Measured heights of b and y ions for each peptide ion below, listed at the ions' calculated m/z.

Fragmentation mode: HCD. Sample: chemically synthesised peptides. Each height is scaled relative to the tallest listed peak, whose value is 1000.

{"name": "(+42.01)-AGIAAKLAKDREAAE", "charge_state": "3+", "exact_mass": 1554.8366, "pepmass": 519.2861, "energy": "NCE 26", "mz_values": [148.0604,171.0764,219.0975,284.1605,355.1976,409.7038,445.2223,501.7644,565.8118,575.2784,601.3304,636.8489,669.3804,690.3053,693.3910,704.8990,721.9017,818.4003,889.4374,1002.5214], "intensity_values": [70,20,10,110,30,10,10,10,40,20,170,1000,40,50,70,110,580,30,50,30], "assignment": ["y1","b2","y2","b3","b4","y7^2","y8^2","y9^2","y10^2","y5","y11^2","y12^2","b13^2","y6","y13^2","b14^2","y14^2","y7","y8","y9"]}

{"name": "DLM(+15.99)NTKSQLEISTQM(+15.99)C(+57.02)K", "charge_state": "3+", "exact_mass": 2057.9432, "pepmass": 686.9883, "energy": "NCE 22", "mz_values": [147.1128,229.1183,307.1435,342.1462,376.1537,385.6622,442.2042,454.1789,467.7186,506.7255,524.2606,563.2676,582.2374,588.7819,591.2443,645.3239,683.2851,688.8400,734.8604,770.3171,785.3842,803.3931,842.4056,876.9108,883.4012,915.9233,934.4299,1012.4438,1047.5139,1125.5278,1176.5565,1289.6406], "intensity_values": [20,90,30,20,40,150,220,80,100,80,200,40,170,920,90,460,360,160,80,1000,40,60,180,40,490,230,120,240,120,40,260,50], "assignment": ["y1","b2","y2","y5^2","b3","y6^2","y7^2","y3","b8^2","y8^2","b9^2","y9^2","y4","b10^2","b5","b11^2","y5","b12^2","y12^2","y6","y13^2","b14^2","y14^2","b15^2","y7","y15^2","b8","y8","b9","y9","b10","b11"]}

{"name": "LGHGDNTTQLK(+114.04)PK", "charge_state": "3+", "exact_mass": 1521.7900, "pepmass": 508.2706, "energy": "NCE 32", "mz_values": [147.1128,171.1128,244.1656,308.1717,348.1590,365.1932,398.6828,414.7505,462.7121,480.2201,486.3035,594.2631,599.3875,695.3107,727.4461,796.3584,828.4938,924.4170,1037.5011], "intensity_values": [120,60,1000,180,40,40,50,30,30,150,820,440,820,480,830,160,210,170,90], "assignment": ["y1","b2","y2","b3","b7^2","b4","b8^2","y6^2","b9^2","b5","y3","b6","y4","b7","y5","b8","y6","b9","b10"]}

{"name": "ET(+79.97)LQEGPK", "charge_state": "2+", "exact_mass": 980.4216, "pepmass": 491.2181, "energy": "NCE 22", "mz_values": [147.1128,244.1656,301.1870,311.0639,336.1898,424.1479,430.2296,552.2065,558.2882,671.3723,852.3863], "intensity_values": [60,210,910,90,90,20,1000,20,930,430,50], "assignment": ["y1","y2","y3","b2","y6^2","b3","y4","b4","y5","y6","y7"]}

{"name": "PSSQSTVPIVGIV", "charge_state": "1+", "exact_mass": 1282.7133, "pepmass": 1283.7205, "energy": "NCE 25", "mz_values": [400.1827,487.2147,588.2624,597.3970,687.3308,696.4655,897.4677,996.5360,1053.5575,1166.6416], "intensity_values": [90,90,100,1000,750,70,170,330,60,220], "assignment": ["b4","b5","b6","y6","b7","y7","b9","b10","b11","b12"]}

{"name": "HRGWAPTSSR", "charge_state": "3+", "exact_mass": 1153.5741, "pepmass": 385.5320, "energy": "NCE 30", "mz_values": [147.5873,175.1190,176.0980,262.1510,269.1377,274.1454,294.1673,304.6562,349.1830,351.1888,353.1826,450.2307,509.2649,537.2681,547.2834,608.3052,618.3206], "intensity_values": [20,340,20,70,280,450,90,250,410,30,30,790,240,300,1000,500,30], "assignment": ["b2^2","y1","b3^2","y2","b4^2","y5^2","b2","b5^2","y3","b3","b6^2","y4","y9^2","b4","y5","b5","y6"]}

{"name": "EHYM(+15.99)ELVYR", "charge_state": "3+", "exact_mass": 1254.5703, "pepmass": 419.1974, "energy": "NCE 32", "mz_values": [175.1190,267.1088,338.1823,430.1721,437.2507,550.3348,577.2075,679.3774,706.2501,819.3342], "intensity_values": [650,170,570,260,1000,110,150,40,180,20], "assignment": ["y1","b2","y2","b3","y3","y4","b4","y5","b5","b6"]}

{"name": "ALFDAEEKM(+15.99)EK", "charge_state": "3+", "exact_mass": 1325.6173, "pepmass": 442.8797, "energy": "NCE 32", "mz_values": [147.1128,185.1284,276.1554,340.6678,405.1891,423.1908,440.7077,498.2211,551.2858,571.7554,628.2974,680.3284,809.3710,880.4081,995.4350], "intensity_values": [230,240,30,30,50,130,540,510,110,1000,70,180,140,200,120], "assignment": ["y1","b2","y2","y5^2","y6^2","y3","y7^2","y8^2","y4","y9^2","y10^2","y5","y6","y7","y8"]}

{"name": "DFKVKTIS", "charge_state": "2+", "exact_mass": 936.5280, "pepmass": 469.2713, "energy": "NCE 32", "mz_values": [106.0499,219.1339,263.1026,320.1816,338.2236,360.2080,391.1976,411.7578,416.7500,448.2766,490.2660,547.3450,618.3610,675.4399,719.4086,822.5084,832.4927], "intensity_values": [458,349,241,72,482,217,265,832,265,530,819,1000,241,1000,530,36,48], "assignment": ["y1","y2","b2","y3","y6^2","b6^2","b3","y7^2","b7^2","y4","b4","y5","b5","y6","b6","y7","b7"]}

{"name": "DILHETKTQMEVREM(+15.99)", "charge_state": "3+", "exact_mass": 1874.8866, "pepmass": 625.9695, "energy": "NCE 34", "mz_values": [166.0532,229.1183,240.1343,451.1969,479.2613,550.2654,584.2784,608.3038,634.8023,679.3079,699.3236,709.3515,767.8531,810.3484,824.3951,837.4465,938.4070,1039.4547,1167.5497,1268.5973], "intensity_values": [719,1000,157,236,247,1000,191,337,270,573,427,236,854,742,281,157,247,258,101,112], "assignment": ["y1","b2","b4^2","y3","b4","y4","y9^2","b5","y10^2","y5","y11^2","b6","y12^2","y6","y13^2","b7","y7","y8","y9","y10"]}